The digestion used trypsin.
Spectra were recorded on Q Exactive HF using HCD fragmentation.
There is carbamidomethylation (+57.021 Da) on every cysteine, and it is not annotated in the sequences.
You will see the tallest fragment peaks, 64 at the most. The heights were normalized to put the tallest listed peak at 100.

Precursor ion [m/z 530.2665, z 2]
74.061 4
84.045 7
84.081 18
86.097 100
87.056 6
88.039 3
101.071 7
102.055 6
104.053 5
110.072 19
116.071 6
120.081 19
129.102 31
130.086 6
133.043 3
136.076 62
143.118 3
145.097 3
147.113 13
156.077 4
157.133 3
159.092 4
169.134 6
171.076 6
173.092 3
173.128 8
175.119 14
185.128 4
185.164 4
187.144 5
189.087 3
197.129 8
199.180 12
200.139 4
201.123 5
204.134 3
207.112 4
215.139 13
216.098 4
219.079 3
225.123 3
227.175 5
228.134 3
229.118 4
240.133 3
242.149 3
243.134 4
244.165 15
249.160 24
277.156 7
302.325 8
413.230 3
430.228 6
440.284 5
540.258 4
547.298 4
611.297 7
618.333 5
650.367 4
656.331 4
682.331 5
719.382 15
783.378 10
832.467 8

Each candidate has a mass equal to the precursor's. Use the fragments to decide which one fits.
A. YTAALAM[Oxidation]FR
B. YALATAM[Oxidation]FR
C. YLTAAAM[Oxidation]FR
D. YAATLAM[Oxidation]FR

The answer is C.

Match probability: 99%
Fragment matches:
| m/z | ion |
|---|---|
| 175.119 | y1 |
| 540.258 | y4 |
| 611.297 | y5 |
| 682.331 | y6 |
| 783.378 | y7 |
| 277.156 | b2 |
| 547.298 | y5-CH4SO |
| 618.333 | y6-CH4SO |
| 719.382 | y7-CH4SO |
| 832.467 | y8-CH4SO |
| 249.160 | a2 |
| 145.097 | int TA-CO |
| 173.092 | int TA |
| 187.144 | int LT-CO |
| 197.129 | int LT-H2O |
| 215.139 | int LT |
| 219.079 | int AM[Oxidation] |
| 74.061 | immonium T |
| 86.097 | immonium L/I |
| 104.053 | immonium M |
| 120.081 | immonium F |
| 136.076 | immonium Y |